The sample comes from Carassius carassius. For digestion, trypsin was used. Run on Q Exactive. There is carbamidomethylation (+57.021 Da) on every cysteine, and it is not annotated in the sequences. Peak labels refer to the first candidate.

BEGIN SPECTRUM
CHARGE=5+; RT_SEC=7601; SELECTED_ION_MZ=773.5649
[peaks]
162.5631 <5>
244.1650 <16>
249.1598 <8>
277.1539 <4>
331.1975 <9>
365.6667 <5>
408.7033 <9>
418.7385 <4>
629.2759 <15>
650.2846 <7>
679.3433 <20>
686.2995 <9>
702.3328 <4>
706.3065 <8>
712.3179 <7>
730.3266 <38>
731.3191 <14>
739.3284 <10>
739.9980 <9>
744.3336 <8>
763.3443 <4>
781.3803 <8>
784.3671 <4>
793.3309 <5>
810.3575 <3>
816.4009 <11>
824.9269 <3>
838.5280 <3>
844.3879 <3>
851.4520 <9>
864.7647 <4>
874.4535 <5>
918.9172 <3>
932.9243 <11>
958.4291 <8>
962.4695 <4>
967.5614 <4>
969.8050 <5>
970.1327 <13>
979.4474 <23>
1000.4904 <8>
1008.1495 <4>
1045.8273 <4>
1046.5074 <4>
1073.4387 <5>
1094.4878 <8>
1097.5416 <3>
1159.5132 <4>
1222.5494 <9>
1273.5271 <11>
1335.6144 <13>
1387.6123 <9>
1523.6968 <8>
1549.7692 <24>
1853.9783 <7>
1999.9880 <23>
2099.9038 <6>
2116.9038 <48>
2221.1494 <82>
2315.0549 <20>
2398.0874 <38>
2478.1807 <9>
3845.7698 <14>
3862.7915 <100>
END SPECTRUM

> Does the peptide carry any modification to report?
None to report.

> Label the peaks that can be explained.
244.1650 is y2 +PK, 331.1975 is y3 +S, 679.3433 is y6 +NAY, 816.4009 is y7 +H, 408.7033 is y7^2, 979.4474 is y8 +Y, 1094.4878 is y9 +D, 1222.5494 is y10 +Q, 1335.6144 is y11 +L, 1549.7692 is y13 +TI, 824.9269 is y14^2 +V, 874.4535 is y15^2 +V, 1999.9880 is y17 +HD, 1000.4904 is y17^2, 1097.5416 is y19^2 +GH, 2478.1807 is y21 +HF, 629.2759 is b5, 730.3266 is b6 +T, 365.6667 is b6^2, 958.4291 is b8 +PM, 1073.4387 is b9 +D, 1273.5271 is b11 +EA, 1523.6968 is b13 +IH, 932.9243 is b16^2 +FGH, 2116.9038 is b18 +HD, 706.3065 is b18^3, 739.3284 is b19^3 +V, 2315.0549 is b20 +V, 962.4695 is b25^3, 712.3179 is b6-H2O, 810.3575 is b7-NH3, 2099.9038 is b18-NH3, 2398.0874 is b21-H2O, 702.3328 is a6

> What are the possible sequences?
DRWGNTPMDEAIHFGHHDVVTILQDYHNAYSPK
Posterior probability: 99%
Alternative assignments: none close

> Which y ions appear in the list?
y2, y3, y6, y7, y8, y9, y10, y11, y13, y14, y15, y17, y19 and y21.

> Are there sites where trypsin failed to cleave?
Yes; the enzyme missed 1, after R2.